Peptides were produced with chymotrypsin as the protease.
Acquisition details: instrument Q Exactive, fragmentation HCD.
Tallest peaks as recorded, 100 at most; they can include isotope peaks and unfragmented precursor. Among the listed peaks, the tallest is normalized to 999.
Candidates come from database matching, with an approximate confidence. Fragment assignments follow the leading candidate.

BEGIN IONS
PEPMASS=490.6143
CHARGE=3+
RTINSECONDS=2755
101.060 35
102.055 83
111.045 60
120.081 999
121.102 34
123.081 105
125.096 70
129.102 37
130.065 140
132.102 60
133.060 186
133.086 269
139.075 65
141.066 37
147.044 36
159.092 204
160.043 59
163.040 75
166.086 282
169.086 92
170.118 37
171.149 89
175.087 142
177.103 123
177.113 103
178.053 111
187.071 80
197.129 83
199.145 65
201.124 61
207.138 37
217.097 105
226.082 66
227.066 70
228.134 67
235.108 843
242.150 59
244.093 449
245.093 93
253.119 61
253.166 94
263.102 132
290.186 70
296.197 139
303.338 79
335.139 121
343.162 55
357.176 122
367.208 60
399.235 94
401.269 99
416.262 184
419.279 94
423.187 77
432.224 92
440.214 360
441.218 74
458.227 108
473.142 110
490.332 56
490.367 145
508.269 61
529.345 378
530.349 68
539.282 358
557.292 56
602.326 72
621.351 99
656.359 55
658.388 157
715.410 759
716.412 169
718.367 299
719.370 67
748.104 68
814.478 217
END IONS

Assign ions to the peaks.
ion	m/z
y1	132.10
y3	416.26
y4	529.35
y5	658.39
y6	715.41
y7	814.48
b2	244.09
b3	357.18
b4	458.23
b5	557.29
b6	656.36
y2-H2O	242.15
y3-NH3	399.24
b2-H2O	226.08
b2-NH3	227.07
b4-H2O	440.21
b5-H2O	539.28
immonium E	102.06
b4-H2O 13C	441.22
y4 13C	530.35
y6 13C	716.41

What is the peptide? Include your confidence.
DQLTVVVGEIRQL (prob. 99%)